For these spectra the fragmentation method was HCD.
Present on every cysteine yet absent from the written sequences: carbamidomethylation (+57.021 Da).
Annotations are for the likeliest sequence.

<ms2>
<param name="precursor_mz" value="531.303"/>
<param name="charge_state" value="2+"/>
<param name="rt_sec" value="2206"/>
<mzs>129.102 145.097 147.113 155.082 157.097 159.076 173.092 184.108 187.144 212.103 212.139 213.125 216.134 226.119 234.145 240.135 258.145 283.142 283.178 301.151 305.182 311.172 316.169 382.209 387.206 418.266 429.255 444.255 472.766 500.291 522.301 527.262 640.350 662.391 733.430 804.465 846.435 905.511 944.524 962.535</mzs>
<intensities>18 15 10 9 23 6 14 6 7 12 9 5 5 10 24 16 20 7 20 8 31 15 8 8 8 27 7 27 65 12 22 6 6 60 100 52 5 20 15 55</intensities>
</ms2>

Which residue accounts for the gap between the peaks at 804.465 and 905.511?
Observed difference: 101.046. Matching residue: threonine (T). Residue mass: 101.048.

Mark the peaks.
y1 +K (147.113), y2 +S (234.145), y3 +A (305.182), y4 +L (418.266), y6 +ML (662.391), y7 +A (733.430), y8 +A (804.465), y9 +T (905.511), y10 +G (962.535), b2 +VG (157.097), b3 +T (258.145), y2-H2O (216.134), y9-H2O^2 (444.255), y10-H2O (944.524), y10-H2O^2 (472.766), b3-H2O (240.135), b4-H2O (311.172), b5-H2O (382.209), a2 (129.102), p-H2O^2 (522.301), int(TA-CO) (145.097), int(TA-H2O) (155.082), int(GT) (159.076), int(TA) (173.092), int(GTAA) (301.151), int(AML) (316.169), int(AAML) (387.206), int(AMLL) (429.255)

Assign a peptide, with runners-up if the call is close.
VGTAAMLLASK [secure]

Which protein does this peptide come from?
Cyclin-A1 (CCNA1, P78396), residues 289 to 299; it is shared, with other genes numbering 1.

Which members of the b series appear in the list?
b2 and b3.